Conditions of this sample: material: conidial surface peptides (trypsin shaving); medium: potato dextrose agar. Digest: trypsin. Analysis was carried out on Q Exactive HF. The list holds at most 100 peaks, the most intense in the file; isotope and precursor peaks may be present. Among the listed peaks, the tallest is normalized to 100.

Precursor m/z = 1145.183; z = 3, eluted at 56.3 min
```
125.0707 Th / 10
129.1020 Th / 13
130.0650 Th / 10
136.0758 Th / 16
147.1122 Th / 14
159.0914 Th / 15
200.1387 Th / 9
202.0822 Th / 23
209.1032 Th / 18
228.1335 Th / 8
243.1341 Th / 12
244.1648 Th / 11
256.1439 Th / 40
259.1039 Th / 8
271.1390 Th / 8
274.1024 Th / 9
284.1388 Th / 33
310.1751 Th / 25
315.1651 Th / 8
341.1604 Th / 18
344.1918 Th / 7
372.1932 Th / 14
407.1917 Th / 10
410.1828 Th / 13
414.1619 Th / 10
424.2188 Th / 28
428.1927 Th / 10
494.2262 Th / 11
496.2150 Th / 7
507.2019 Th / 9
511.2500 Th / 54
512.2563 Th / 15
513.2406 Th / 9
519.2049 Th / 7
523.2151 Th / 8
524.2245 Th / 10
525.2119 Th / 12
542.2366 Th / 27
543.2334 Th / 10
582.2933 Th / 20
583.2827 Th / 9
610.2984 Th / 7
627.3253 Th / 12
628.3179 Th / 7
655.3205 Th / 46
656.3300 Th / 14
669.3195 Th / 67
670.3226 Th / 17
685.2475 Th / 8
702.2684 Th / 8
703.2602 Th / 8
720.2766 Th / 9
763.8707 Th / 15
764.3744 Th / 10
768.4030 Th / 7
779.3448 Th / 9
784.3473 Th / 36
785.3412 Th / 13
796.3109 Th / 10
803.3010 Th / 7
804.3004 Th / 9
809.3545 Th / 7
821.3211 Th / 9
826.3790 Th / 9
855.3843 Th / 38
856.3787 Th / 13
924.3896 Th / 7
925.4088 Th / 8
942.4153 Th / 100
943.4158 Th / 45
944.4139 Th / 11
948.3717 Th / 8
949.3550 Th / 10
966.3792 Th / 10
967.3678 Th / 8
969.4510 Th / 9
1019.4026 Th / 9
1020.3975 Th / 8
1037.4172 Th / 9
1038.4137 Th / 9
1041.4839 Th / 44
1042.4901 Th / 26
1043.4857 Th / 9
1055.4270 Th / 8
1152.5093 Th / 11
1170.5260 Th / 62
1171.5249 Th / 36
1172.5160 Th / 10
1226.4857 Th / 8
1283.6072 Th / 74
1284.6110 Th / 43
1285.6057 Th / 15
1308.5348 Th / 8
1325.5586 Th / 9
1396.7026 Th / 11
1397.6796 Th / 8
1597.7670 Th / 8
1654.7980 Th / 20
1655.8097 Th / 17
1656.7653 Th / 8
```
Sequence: TSNSGSGETYAGNVGNPWGSNIIEVSADSASNYK
Confidence: 99%
Chemical formula: C144H217N41O57
Matched intensity: 77%
Bond coverage: 20 of 33
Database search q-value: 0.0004
Order taken from the database: T1-E8, Y10-A11, G12-N13, G15-W18, S20-N21
Peak identities: 942.42 is y9, 1283.61 is y12, 669.32 is y6, 1170.53 is y11, 511.25 is y4, 655.32 is int PWGSNI, 943.42 is y9 13C, 1041.48 is y10, 1284.61 is y12 13C, 256.14 is int PW-CO, 855.38 is y8, 784.35 is y7, 1171.52 is y11 13C, 284.14 is int PW, 424.22 is y3, 542.24 is int PWGSN, 1042.49 is y10 13C, 310.18 is y2, 202.08 is int SN, 582.29 is y5, 1654.80 is y16, 341.16 is int PWG, 1655.81 is y16 13C, 670.32 is y6 13C, 136.08 is immonium Y, 159.09 is immonium W, 512.26 is y4 13C, 1285.61 is y12 13C2, 656.33 is int PWGSNI 13C, 147.11 is y1, 129.10 is y1-H2O, 243.13 is int IE, 494.23 is y4-NH3, 1396.70 is y13, 944.41 is y9 13C2, 1152.51 is y11-H2O, 407.19 is y3-NH3, 428.19 is y8++, 966.38 is b10-H2O, 720.28 is b8, 1038.41 is b11-H2O 13C, 804.30 is b9-NH3, 1043.49 is y10 13C2, 200.14 is int NI-CO, 1325.56 is b14, 274.10 is int SGE, 1037.42 is b11-H2O, 821.32 is b9, 228.13 is int NI, 703.26 is b8-NH3, 1597.77 is y15, 1308.53 is b14-NH3, 259.10 is int NSG, 271.14 is int GNV, 1055.43 is b11, 315.17 is int SNI, 702.27 is b8-H2O, 967.37 is b10-NH3, 1226.49 is b13